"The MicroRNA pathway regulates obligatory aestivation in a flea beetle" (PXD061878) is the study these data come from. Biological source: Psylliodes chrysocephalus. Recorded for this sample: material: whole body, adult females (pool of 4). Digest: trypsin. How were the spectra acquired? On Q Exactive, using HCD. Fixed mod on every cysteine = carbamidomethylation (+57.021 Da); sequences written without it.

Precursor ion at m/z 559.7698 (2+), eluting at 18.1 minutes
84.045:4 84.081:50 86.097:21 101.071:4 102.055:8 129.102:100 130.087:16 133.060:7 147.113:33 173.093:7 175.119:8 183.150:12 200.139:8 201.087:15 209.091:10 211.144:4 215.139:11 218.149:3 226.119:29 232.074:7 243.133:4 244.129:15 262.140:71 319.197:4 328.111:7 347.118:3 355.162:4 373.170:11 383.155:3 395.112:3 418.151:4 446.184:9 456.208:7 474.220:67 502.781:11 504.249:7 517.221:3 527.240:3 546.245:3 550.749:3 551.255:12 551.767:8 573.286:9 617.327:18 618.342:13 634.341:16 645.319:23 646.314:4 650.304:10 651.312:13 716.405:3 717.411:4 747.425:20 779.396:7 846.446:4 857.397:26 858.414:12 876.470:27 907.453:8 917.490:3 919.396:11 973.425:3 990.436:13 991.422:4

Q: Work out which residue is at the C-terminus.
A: K (lysine).

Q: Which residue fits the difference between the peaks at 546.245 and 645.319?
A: Difference 99.074, in line with valine (V) (residue mass 99.068).

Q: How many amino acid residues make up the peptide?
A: 9 residues long.

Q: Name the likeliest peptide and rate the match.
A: KACWVPDDK (almost certain)

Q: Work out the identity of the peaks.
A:
m/z 129.102: y1-18
m/z 262.140: y2
m/z 474.220: y4
m/z 84.081: K-17 immonium
m/z 147.113: y1
m/z 857.397: b7
m/z 645.319: b5
m/z 130.087: y1-17
m/z 244.129: y2-18
m/z 990.436: y8
m/z 551.255: p-17^2+
m/z 919.396: y7
m/z 446.184: int. CWV
m/z 573.286: y5
m/z 200.139: b2
m/z 456.208: y4-18
m/z 328.111: int. PDD
m/z 418.151: int. ACW
m/z 517.221: int. ACWV
m/z 546.245: b4

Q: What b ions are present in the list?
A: b2, b4, b5 and b7.

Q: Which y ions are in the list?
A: y1, y2, y4, y5, y7 and y8.